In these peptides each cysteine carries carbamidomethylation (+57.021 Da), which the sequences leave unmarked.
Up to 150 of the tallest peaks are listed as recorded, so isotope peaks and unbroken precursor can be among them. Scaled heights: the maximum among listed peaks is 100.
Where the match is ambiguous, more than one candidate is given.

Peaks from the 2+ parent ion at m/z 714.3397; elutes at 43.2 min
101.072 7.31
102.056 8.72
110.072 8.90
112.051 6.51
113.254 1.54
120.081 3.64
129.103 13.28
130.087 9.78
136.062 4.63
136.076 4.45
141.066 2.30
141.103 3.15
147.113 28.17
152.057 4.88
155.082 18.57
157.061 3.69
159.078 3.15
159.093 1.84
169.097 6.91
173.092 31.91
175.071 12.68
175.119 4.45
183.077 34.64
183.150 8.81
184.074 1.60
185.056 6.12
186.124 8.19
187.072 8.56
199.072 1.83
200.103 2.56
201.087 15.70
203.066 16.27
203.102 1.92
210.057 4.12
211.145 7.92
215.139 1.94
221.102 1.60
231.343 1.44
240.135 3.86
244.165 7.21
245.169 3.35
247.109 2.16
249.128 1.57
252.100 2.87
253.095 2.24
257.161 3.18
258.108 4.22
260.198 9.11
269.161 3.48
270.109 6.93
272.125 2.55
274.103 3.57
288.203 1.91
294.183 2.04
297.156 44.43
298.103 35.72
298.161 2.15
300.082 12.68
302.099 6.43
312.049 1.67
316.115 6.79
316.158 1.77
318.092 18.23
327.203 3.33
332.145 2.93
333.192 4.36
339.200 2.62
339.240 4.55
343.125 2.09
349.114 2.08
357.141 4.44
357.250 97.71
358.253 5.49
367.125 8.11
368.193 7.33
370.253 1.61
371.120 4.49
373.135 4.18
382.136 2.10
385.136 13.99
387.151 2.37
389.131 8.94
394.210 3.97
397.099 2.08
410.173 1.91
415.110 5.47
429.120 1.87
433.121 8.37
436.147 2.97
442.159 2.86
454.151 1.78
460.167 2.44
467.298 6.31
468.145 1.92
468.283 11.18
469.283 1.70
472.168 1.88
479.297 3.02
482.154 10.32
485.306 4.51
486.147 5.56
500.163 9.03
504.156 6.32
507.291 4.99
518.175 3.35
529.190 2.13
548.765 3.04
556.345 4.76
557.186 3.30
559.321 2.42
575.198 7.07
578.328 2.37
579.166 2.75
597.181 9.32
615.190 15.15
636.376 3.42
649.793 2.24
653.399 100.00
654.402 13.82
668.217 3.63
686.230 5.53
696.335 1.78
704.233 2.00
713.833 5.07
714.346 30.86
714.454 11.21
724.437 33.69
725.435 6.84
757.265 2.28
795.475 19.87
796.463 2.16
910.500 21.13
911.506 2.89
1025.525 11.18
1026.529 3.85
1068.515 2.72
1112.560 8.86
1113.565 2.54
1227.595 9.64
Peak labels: y(1) = 147.113 | y(2) = 260.198 | y(3) = 357.250 | y(4) = 485.306 | y(5) = 556.345 | y(6) = 653.399 | y(7) = 724.437 | y(8) = 795.475 | y(9) = 910.500 | y(10) = 1025.525 | y(11) = 1112.560 | y(12) = 1227.595 | b(2) = 201.087 | b(3) = 316.115 | b(5) = 518.175 | b(7) = 704.233 | y(1)-H2O = 129.103 | y(1)-NH3 = 130.087 | y(3)-H2O = 339.240 | y(4)-H2O = 467.298 | y(4)-NH3 = 468.283 | y(6)-NH3 = 636.376 | b(2)-H2O = 183.077 | b(3)-H2O = 298.103 | b(4)-H2O = 385.136 | b(5)-H2O = 500.163 | b(6)-H2O = 615.190 | b(7)-H2O = 686.230 | b(8)-H2O = 757.265 | a(1) = 102.056 | a(2) = 173.092 | int AP-CO = 141.103 | int AD-CO = 159.078 | int AP = 169.097 | int DS-CO = 175.071 | int PL-CO = 183.150 | int DS-H2O = 185.056 | int AD = 187.072 | int AQ = 200.103 | int DS = 203.066 | int PL = 211.145 | int AAP = 240.135 | int DAA = 258.108 | int ADS = 274.103 | int PAQ = 297.156 | int DSD-H2O = 300.082 | int DDA = 302.099 | int DSD = 318.092 | int APAQ = 368.193 | int DDAA = 373.135 | int ADSD = 389.131 | int PAQP = 394.210 | int DSDD = 433.121 | int PAQPL = 507.291 | immonium Q = 101.072 | int PAQ isotope = 298.161 | y(3) isotope = 358.253 | y(4)-NH3 isotope = 469.283 | y(6) isotope = 654.402 | y(7) isotope = 725.435 | y(9) isotope = 911.506 | y(10) isotope = 1026.529 | y(11) isotope = 1113.565
Peptide call: EADSDDAAPAQPLK
Probability: 99%
Modifications: none; Molecular formula: C59H94N16O25; Calculated monoisotopic mass: 1426.6576 Da; Intensity explained: 73%; Bonds covered: 12 of 13; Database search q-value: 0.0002; Taxon: Caenorhabditis elegans

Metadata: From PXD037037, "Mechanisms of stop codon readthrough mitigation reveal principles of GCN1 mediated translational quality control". Species in the dataset: Caenorhabditis elegans and Homo sapiens. Protease: trypsin. Acquisition: HCD on Q Exactive HF.